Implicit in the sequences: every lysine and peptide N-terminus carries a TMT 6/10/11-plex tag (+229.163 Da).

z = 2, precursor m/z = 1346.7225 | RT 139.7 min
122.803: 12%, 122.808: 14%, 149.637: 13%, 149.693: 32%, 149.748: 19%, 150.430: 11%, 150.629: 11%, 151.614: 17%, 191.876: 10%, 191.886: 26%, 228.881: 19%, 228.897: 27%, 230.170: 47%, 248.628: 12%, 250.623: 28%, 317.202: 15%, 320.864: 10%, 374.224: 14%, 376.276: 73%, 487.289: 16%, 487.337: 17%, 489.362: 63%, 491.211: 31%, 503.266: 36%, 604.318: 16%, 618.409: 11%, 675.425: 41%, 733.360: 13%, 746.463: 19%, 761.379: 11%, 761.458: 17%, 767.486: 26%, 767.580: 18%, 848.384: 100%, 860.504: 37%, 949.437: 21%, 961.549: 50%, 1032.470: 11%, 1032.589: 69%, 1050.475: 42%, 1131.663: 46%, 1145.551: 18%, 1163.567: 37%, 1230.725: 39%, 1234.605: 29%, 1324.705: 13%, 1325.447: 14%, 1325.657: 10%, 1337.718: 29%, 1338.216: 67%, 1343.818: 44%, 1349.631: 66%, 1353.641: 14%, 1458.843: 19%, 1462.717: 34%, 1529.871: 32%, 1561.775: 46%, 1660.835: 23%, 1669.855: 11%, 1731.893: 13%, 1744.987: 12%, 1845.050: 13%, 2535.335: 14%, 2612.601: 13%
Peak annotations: 230.170 cleaved tag, 317.202 b1, 374.224 b2, 376.276 y1, 489.362 y2, 503.266 b3, 604.318 b4, 618.409 y3, 675.425 y4, 733.360 b5, 746.463 y5, 848.384 b6, 860.504 y6, 949.437 b7, 961.549 y7, 1032.470 b8-H2O, 1032.589 y8, 1050.475 b8, 1131.663 y9, 1145.551 b9-H2O, 1163.567 b9, 1230.725 y10, 1234.605 b10, 1337.718 precursor-H2O++, 1338.216 precursor-NH3++, 1343.818 y11, 1349.631 b11, 1458.843 y12, 1462.717 b12, 1529.871 y13, 1561.775 b13, 1660.835 b14, 1731.893 b15, 1845.050 y16
Possible sequences:
1) SGETEDTTIADLVVATNAGEIK, 99%
Modifications: only the fixed ones
Formula: C109[13C]8H196N26[15N]2O43
Backbone bonds with an ion: 21 of 21
Protein: Enolase (eno, A0A171JAF8)
Protein positions: 371-392
Observed mass: 2691.430 Da

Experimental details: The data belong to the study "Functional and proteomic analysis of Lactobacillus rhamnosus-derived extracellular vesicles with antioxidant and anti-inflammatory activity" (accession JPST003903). organism=Lacticaseibacillus rhamnosus. Sample details: strain: BS-Pro-8 (KCTC 15876BP); material: bacterial vesicles (extracellular vesicles and cell-derived vesicles, pooled); method: TMT 6-plex, nano-LC C18, Orbitrap Exploris 480; tmt channels: extracellular vesicles and cell-derived vesicles. The peptides result from digestion with trypsin. Tandem mass spectra were obtained by HCD.